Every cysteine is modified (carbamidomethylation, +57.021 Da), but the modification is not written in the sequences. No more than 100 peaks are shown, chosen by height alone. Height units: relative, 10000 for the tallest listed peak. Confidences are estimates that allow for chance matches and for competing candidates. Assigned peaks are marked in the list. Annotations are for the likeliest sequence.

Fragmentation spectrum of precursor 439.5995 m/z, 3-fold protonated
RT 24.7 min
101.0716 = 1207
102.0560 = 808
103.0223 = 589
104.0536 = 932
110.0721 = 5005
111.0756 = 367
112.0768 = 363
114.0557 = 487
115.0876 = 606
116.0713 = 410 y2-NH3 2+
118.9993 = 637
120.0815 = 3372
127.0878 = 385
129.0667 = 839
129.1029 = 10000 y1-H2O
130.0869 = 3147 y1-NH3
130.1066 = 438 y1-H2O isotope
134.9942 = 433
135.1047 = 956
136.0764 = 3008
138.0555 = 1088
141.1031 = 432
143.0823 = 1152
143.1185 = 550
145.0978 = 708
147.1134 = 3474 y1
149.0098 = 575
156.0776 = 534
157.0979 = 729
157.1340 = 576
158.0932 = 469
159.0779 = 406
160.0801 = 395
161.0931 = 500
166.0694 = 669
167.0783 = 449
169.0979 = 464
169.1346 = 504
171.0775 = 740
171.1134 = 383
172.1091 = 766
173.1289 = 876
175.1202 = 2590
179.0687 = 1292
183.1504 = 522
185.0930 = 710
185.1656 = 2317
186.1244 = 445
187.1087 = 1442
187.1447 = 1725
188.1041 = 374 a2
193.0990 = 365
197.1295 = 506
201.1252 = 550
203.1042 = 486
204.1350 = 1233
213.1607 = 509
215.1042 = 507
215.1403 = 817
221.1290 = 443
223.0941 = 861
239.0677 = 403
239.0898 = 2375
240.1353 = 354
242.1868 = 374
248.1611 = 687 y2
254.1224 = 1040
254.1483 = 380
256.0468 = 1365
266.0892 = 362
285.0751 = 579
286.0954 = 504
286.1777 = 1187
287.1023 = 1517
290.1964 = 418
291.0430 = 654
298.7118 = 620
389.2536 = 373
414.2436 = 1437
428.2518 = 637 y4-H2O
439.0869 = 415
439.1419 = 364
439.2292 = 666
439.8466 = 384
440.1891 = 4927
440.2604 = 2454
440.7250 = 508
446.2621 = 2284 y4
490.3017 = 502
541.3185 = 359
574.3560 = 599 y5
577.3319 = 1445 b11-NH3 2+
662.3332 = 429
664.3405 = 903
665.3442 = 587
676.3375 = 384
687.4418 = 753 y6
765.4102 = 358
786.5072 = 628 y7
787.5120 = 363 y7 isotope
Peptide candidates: {"NTTTLVIKPTTK": "secure"}
Mass error: +4.2 ppm | Intensity explained: 25% | Bond coverage: 6 of 11 | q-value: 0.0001 | Order not fixed by the main ion series: N1-L5, P9-T10

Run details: Organisms in this study: Candidatus Kuenenia stuttgartensis and Candidatus Brocadia sapporoensis. The digest was prepared with trypsin. Which instrument and fragmentation? Q Exactive and HCD.